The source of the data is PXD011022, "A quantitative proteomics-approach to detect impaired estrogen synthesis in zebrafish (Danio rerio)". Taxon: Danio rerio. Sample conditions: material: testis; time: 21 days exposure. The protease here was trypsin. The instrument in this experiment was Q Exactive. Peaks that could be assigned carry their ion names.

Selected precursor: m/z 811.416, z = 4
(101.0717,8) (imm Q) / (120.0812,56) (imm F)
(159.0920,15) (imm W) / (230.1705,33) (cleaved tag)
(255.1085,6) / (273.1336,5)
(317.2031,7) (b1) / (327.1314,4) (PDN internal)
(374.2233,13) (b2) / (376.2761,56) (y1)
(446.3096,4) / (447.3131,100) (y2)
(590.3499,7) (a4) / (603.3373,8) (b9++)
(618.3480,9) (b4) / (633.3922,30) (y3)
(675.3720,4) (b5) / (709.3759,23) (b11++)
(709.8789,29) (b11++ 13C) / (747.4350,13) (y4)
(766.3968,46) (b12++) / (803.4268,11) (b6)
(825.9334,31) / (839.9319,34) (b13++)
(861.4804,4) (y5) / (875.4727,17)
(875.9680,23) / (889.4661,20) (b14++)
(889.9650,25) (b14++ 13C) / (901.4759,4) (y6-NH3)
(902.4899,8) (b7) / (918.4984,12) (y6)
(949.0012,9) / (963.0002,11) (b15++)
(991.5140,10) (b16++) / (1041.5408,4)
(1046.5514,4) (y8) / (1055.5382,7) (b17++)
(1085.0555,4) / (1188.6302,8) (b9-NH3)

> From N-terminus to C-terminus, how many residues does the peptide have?
It has 26 residues.

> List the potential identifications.
(+229.16)-SGPFGQVFRPDNFVFGQSGAGNNWAK(+229.16)
Confidence: 99%

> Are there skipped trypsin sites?
None were missed.

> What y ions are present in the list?
y1, y2, y3, y4, y5, y6 and y8.

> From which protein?
Tubulin beta chain (tubb2b, A0A8M1N7Z8), residues 105 to 130 (not unique: other genes encoding it, 1).